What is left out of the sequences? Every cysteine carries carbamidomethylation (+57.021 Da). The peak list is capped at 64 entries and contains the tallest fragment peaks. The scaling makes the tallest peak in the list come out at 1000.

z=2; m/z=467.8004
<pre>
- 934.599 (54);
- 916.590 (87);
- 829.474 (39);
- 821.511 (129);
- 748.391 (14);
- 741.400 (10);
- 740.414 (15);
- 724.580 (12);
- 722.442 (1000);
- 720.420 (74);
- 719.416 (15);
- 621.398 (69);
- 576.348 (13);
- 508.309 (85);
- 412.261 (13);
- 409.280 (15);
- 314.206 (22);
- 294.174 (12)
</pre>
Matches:
  LVTIK(+86.04)FK [0.85]
  anything else [0.15]
Mods: hydroxyisobutyrylation on K5
Elemental formula: C46H79N9O11
Calculated mass: 933.5899 Da
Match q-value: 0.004
Observed mass: 933.586 Da
Peak identities: 508.309 y3, 621.398 y4, 722.442 y5, 821.511 y6, 314.206 b3, 409.280 b4-H2O, 934.599 precursor

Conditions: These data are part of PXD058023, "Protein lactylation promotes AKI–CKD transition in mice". In terms of species, the sample is from Mus musculus. Experimental condition: material: kidney. The sample was digested using trypsin. Mass spectrometer used: timsTOF Pro. Fragment peaks have been charge-reduced to 1+ wherever their charge could be determined.